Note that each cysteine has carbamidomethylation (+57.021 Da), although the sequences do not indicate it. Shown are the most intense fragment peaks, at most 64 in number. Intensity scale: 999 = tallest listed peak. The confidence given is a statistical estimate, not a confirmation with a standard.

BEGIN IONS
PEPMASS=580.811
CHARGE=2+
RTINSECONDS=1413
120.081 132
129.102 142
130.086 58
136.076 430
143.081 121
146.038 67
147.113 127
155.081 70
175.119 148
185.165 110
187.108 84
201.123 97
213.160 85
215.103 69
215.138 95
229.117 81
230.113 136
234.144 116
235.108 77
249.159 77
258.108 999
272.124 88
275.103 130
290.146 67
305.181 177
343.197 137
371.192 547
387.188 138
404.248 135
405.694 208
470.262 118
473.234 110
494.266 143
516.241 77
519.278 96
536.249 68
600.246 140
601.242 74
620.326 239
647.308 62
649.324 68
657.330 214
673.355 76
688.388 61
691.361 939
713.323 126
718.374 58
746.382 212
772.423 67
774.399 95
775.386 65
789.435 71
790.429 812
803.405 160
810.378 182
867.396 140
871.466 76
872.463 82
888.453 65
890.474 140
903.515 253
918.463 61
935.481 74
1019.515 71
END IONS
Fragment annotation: y1 = 147.113, y2 = 234.144, y3 = 305.181, y4 = 404.248, y5 = 519.278, y6 = 620.326, y7 = 691.361, y8 = 790.429, y9 = 903.515, b2 = 258.108, b3 = 371.192, b4 = 470.262, y1-H2O = 129.102, y1-NH3 = 130.086, y7-H2O = 673.355, y8-H2O = 772.423, a2 = 230.113, a3 = 343.197, VL-CO internal = 185.165, DV-CO internal = 187.108, VL internal = 213.160, DV internal = 215.103, VATD internal = 387.188
Peptide: (carb)-DVLVATDVASK
Conf.: near certain
Runners-up: -
Formula: C49H85N13O19; Calculated mass: 1159.6085 Da; Intensity explained: 55%; Backbone bonds with an ion: 9 of 10; Protein: Probable ATP-dependent RNA helicase DDX41 (DDX41, Q9UJV9)

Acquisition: Sample from Homo sapiens. Sample details: run type: fraction series; strain: HEK293; material: cells; fraction: 03. Digestion was done with trypsin. Fragmentation was carried out by HCD.